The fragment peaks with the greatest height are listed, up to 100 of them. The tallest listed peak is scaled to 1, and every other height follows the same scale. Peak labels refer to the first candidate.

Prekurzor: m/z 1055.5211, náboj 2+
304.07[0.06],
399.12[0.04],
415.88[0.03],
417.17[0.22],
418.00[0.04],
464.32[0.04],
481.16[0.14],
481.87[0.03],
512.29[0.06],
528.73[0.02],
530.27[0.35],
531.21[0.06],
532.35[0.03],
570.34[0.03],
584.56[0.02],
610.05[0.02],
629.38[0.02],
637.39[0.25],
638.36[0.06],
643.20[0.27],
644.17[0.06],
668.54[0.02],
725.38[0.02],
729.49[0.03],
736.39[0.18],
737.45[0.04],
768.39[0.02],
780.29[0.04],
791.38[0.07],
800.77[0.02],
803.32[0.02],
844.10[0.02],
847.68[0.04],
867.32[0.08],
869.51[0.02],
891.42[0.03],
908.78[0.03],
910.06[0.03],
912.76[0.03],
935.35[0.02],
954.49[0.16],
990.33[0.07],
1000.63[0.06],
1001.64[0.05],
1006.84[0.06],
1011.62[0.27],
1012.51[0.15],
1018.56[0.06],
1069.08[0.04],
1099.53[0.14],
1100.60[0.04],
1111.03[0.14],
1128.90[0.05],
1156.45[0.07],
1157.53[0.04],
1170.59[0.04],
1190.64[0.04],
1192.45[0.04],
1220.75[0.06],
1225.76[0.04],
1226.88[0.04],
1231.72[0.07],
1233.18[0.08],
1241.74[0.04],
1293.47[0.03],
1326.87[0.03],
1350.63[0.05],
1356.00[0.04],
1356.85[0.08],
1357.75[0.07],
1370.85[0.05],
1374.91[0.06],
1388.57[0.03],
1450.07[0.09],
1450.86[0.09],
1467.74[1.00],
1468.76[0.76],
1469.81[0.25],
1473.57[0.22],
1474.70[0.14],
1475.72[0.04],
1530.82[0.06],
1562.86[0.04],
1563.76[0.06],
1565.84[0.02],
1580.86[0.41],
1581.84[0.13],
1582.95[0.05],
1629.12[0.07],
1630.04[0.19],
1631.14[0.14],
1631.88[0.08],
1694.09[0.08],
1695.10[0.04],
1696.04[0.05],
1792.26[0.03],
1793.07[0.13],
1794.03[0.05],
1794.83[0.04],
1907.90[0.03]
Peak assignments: 481.16 y4+, 637.39 y6+ +GV, 736.39 y7+ +V, 867.32 y8+ +M, 954.49 y9+ +S, 1011.62 y10+ +G, 1241.74 y12+ +MV, 1467.74 y14+ +PE, 1580.86 y15+ +L, 304.07 b2+ +[Carbamidomethyl]-DM, 417.17 b3+ +I, 530.27 b4+ +I, 643.20 b5+ +L, 869.51 b7+ +PE, 1000.63 b8+ +M, 1099.53 b9+ +V, 1156.45 b10+ +G, 1473.57 b13+ +SMV, 1530.82 b14+ +G, 1630.04 b15+ +V, 1793.07 b16+ +Y, 464.32 y4-NH3+, 1562.86 y15-H2O+, 1563.76 y15-NH3+, 399.12 b3-H2O+, 512.29 b4-H2O+, 1225.76 b11-H2O+, 1356.85 b12-H2O+, 418.00 b3+ isotope, 531.21 b4+ isotope, 638.36 y6+ isotope, 644.17 b5+ isotope, 737.45 y7+ isotope, 1012.51 y10+ isotope, 1100.60 b9+ isotope, 1157.53 b10+ isotope, 1357.75 b12-H2O+ isotope, 1468.76 y14+ isotope, 1474.70 b13+ isotope, 1581.84 y15+ isotope, 1631.14 b15+ isotope, 1794.03 b16+ isotope
Call: [Carbamidomethyl]-DMIILPEMVGSMVGVYNGK
Conf.: 75%
Next best: none
Precursor neutral mass: 2109.028 Da

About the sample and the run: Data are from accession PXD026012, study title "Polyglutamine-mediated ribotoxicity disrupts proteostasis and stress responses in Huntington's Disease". The study covers Homo sapiens and Mus musculus. Recorded for this sample: method: CID, ion trap MS/MS peak list (MaxQuant). Protein digestion was performed with trypsin. Low-resolution MS/MS; allow 0.5 m/z on fragment masses.